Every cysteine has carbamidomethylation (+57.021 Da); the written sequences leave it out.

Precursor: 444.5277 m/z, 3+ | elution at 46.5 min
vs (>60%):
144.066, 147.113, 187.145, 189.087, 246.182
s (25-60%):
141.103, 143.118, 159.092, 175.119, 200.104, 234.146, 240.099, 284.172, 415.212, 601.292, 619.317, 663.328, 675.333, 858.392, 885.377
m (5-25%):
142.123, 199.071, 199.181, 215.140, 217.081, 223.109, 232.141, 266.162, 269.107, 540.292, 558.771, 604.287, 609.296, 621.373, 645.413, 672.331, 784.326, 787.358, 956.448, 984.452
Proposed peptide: DTEQADAWMHK [99%]
PTMs: none
Formula: C56H82N16O20S
Calculated monoisotopic mass: 1330.5612 Da
Backbone bonds with an ion: 8 of 10
Residues the ladder does not order: D1-T2, E3-Q4
Annotation: 147.113: y1 | 159.092: Imm-W | 189.087: a2 | 199.071: b2-18 | 217.081: b2 | 266.162: y2-18 | 284.172: y2 | 415.212: y3 | 601.292: y4 | 672.331: y5 | 787.358: y6 | 858.392: y7

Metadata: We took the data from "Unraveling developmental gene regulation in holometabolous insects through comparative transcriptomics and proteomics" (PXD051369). This sample is of Bombyx mori origin. Protease for the digest: trypsin. The mass spectrometer used was Orbitrap Exploris 480, with HCD as the fragmentation method.